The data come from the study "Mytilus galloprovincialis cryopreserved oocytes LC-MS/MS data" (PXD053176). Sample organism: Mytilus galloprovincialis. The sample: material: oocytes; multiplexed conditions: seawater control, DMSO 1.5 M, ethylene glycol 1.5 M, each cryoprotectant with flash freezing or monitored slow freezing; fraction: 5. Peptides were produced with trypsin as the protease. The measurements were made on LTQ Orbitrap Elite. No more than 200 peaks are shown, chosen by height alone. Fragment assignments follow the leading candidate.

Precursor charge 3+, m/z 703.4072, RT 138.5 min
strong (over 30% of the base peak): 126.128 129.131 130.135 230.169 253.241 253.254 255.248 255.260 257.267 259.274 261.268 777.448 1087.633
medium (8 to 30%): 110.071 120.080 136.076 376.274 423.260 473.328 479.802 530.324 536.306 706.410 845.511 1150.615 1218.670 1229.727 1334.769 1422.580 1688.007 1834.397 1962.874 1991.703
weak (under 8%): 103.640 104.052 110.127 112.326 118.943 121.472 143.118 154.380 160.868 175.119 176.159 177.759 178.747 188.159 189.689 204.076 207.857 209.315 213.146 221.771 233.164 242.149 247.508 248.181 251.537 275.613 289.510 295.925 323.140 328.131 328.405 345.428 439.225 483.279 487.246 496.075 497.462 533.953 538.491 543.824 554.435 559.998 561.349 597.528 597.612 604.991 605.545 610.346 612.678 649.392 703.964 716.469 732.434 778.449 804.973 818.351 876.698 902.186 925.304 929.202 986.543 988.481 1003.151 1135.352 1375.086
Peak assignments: tag ion 230.169, b5 1087.633, tag reporter 130.135, tag reporter 129.131, tag reporter 126.128, y5 777.448, y1 376.274, y2 536.306, y4 706.410, b3(2+) 423.260, b6 1218.670, b4(2+) 479.802, y8 1150.615, b3 845.511, b2 716.469, immonium M 104.052, y5 isotope 778.449, y3 649.392
Call: [TMT6plex]-K[TMT6plex]EELEMIAGLC[Carbamidomethyl]K[TMT6plex]
Reliability: 0.99
Other candidates: none close
Modifications: a TMT 6/10/11-plex tag on the N-terminus, a TMT 6/10/11-plex tag on K1, carbamidomethylation on C11 and a TMT 6/10/11-plex tag on K12
Calculated monoisotopic mass: 2107.1990 Da
Bond coverage: 10 of 11
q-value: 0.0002
From protein: Kynurenine---oxoglutarate transaminase / cysteine-S-conjugate beta-lyase / glutamine (MGAL_10B066677, A0A8B6CIR3)
Protein's organism: Mytilus galloprovincialis
Neutral mass: 2107.200 Da